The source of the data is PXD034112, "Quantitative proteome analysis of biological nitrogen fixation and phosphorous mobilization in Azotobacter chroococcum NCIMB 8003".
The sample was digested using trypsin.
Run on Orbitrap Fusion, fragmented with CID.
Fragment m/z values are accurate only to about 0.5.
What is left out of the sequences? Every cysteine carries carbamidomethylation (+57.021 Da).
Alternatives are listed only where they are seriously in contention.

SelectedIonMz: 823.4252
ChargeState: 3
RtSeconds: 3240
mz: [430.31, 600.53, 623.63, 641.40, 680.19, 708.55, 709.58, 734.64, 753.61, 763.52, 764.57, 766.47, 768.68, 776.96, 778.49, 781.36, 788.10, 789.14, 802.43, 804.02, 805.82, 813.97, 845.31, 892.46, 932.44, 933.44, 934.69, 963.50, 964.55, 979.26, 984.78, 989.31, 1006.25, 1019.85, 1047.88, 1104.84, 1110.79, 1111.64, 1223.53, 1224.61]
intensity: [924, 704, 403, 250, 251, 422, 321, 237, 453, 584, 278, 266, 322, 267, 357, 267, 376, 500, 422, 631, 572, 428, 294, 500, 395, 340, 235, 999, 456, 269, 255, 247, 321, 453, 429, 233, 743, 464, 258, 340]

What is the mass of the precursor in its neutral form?
M = (m/z − 1.00728) × 3 = 2467.254 Da.

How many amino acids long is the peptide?
Length: 21 residues.

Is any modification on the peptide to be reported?
Yes. What should be reported: oxidation on M1.

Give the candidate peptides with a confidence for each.
M[Oxidation]NLHEYQGKQLFAEYGLPVSK
Est. probability: 0.99
Not ruled out: none

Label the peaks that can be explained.
- y9 or b16^2, 963.50
- y4, 430.31
- y10, 1110.79
- y6, 600.53
- y7, 763.52
- b13^2, 789.14
- y8, 892.46
- y10 13C, 1111.64
- b17^2, 1019.85
- b12^2, 753.61
- y18^2, 1047.88
- b10^2, 623.63
- b7, 932.44
- y7 13C, 764.57
- y17^2, 979.26
- y11, 1223.53
- b11^2, 680.19
- b5, 641.40
- b8, 989.31

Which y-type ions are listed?
y4, y6, y7, y8, y10, y11, y17 and y18.